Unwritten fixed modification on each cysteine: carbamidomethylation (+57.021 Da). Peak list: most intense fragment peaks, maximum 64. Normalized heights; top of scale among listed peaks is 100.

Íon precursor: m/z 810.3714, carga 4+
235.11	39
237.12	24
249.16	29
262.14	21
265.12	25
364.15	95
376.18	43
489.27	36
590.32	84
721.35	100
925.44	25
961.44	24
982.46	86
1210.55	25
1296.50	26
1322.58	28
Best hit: SFEMLENDAQMILTYLENNGGFMTLNDK [probable]
PTMs: none | Chemical formula: C140H216N34O48S3 | Error: -3.2 ppm | Cleavages seen: 10 of 27 | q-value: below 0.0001 | Protein: S1 RNA-binding domain-containing protein (IGS65_000640, A0AAX1K3U7) | Position in protein: 217-244 | Protein's organism: Streptococcus mutans | Observed mass: 3237.456 Da
Assigned peaks:
721.35  y6
364.15  b3
982.46  y9
590.32  y5
376.18  y3
235.11  b2
489.27  y4
1322.58  y12-NH3
925.44  y8
1210.55  y11
265.12  internal TY
237.12  internal TY-CO
262.14  y2

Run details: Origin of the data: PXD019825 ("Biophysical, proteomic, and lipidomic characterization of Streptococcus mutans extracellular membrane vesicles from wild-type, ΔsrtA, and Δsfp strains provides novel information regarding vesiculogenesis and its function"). Species: Streptococcus mutans serotype C. The sample: material: cytoplasmic membrane; medium: Terleckyj defined medium; genotype: srtA deletion. The proteins were cleaved with trypsin. The peptides were measured on Q Exactive HF.